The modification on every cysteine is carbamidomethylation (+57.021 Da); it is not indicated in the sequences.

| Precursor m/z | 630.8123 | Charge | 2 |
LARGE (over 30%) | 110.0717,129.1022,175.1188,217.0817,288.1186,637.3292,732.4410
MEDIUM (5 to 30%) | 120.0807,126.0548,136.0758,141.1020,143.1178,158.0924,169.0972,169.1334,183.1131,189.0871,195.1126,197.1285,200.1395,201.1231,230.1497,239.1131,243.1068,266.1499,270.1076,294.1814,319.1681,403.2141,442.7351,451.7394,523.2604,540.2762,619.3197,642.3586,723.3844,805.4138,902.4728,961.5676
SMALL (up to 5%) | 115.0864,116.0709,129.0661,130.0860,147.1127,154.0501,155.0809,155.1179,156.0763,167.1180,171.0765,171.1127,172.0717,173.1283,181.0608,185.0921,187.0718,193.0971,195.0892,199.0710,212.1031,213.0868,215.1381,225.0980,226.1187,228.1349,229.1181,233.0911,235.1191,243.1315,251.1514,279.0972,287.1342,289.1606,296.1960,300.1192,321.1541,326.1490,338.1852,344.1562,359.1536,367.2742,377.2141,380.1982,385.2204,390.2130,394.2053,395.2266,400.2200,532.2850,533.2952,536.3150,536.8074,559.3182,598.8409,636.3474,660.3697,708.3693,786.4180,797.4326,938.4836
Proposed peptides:
1) SEAAPPAPPVTHS (0.99)
Calculated monoisotopic mass: 1259.6146 Da | Precursor error: -3.6 ppm | Bond coverage: 9 of 12 | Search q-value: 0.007 | Protein match: DNA repair protein RAD52 homolog (RAD52, P43351) | Organism: Homo sapiens | Neutral mass: 1259.610 Da
Peak annotations:
Imm-H	110.0717
internal AP-CO	141.1020
internal PP-CO	167.1180
internal AP	169.0972
internal PV-CO	169.1334
internal VT-CO	173.1283
internal VT-H2O	183.1131
a2	189.0871
internal PP	195.1126
internal PV	197.1285
b2-H2O	199.0710
internal VT	201.1231
b2	217.0817
y2-H2O	225.0980
internal TH	239.1131
y2	243.1068
internal APP	266.1499
b3-H2O	270.1076
b3	288.1186
internal PPV	294.1814
y6 2+	319.1681
y3-H2O	326.1490
y3	344.1562
b4	359.1536
y8-H2O 2+	394.2053
internal PPVT	395.2266
y8 2+	403.2141
y9-H2O 2+	442.7351
y9 2+	451.7394
internal PPVTH	532.2850
y5	540.2762
y6-H2O	619.3197
y6	637.3292
y7	708.3693
y8	805.4138
y9	902.4728

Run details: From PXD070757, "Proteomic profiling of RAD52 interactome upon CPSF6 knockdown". Sample organism: Homo sapiens. The sample: strain: HEK293T; material: cells; treatment: RAD52-FLAG bait; extract: anti-FLAG immunoprecipitation. Digested with trypsin. Instrument: Q Exactive (fragmentation by HCD).